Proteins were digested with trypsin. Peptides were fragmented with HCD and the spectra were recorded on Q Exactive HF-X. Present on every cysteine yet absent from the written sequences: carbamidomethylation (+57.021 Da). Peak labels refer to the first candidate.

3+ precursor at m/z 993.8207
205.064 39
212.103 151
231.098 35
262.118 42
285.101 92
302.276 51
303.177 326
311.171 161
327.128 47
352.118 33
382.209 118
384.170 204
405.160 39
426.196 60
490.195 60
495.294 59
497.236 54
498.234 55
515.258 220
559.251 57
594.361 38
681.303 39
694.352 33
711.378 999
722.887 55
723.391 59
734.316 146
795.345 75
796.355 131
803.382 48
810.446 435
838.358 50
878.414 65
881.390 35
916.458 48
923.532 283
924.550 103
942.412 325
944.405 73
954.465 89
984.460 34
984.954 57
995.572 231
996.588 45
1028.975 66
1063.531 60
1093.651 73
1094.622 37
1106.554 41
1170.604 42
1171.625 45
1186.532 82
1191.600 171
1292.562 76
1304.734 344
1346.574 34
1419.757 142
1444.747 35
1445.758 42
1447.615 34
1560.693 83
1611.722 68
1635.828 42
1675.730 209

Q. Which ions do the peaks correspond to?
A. 303.177 y2 +QR, 515.258 y4 +PD, 711.378 y6 +PV, 810.446 y7 +V, 923.532 y8 +I, 1304.734 y12, 1419.757 y13 +D, 285.101 b2 +M[+15.9949]H, 384.170 b3 +V, 681.303 b6 +PAE, 795.345 b7 +N, 942.412 b8 +F, 1186.532 b10 +PF, 1346.574 b11 +C, 1447.615 b12 +T, 1560.693 b13 +I, 1675.730 b14 +D, 838.358 b14²⁺, 1028.975 b18²⁺, 498.234 y4-NH3, 694.352 y6-NH3, 878.414 b8-CH4SO, 1611.722 b14-CH4SO, 212.103 int PN, 262.118 int NF, 311.171 int PNV, 327.128 int DPN, 382.209 int PNVA, 405.160 int PFC, 426.196 int DPNV, 490.195 int CTID, 495.294 int PNVAI, 559.251 int PAENF, 594.361 int PNVAIV, 734.316 int PFCTID

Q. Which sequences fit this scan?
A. M[+15.9949]HVPAENFPFCTIDPNVAIVPVPDQR
Match confidence: 0.99

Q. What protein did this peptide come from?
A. Obg-like ATPase 1 (OLA1, D8LSE9), residues 46 to 71.

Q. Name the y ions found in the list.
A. y2, y4, y6, y7, y8, y12 and y13.